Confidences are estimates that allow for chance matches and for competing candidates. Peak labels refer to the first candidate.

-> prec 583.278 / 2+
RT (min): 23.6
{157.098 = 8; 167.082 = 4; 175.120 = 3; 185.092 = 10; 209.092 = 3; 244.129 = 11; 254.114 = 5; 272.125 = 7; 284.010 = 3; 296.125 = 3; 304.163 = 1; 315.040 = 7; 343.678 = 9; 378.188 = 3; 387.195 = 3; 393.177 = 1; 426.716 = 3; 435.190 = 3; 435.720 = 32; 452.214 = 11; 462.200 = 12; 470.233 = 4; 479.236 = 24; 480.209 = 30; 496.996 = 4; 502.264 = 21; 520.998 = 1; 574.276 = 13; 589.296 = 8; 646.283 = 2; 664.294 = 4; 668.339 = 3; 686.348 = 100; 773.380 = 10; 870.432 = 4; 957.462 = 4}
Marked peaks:
y6+	686.348
y8++	435.720
b5+	480.209
y9++	479.236
y4+	502.264
precursor-H2O++	574.276
b5-H2O+	462.200
a5+	452.214
y7+	773.380
int(PS)	185.092
y6++	343.678
y5+	589.296
int(PS-CO)	157.098
int(SPS)	272.125
int(SPS-H2O)	254.114
int(PS-H2O)	167.082
y9+	957.462
b7+	664.294
y8+	870.432
y9-H2O++	470.233
b2+	209.092
y8-H2O++	426.716
y7++	387.195
y6-H2O+	668.339
y7-H2O++	378.188
b3+	296.125
y1+	175.120
b7-H2O+	646.283
y2+	304.163
b4+	393.177
Best hit: (-17.03)-QPSPSPSPTER
Probability correct: 99%
Theoretical neutral mass: 1164.5411 Da | Share of listed intensity explained: 92% | Backbone bonds with an ion: 8 of 10 | Neutral mass: 1164.541 Da | Order not fixed by the main ion series: Q1-P2, P8-T9

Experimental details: Sample from Homo sapiens. Proteins were digested with trypsin. The fragmentation method was HCD.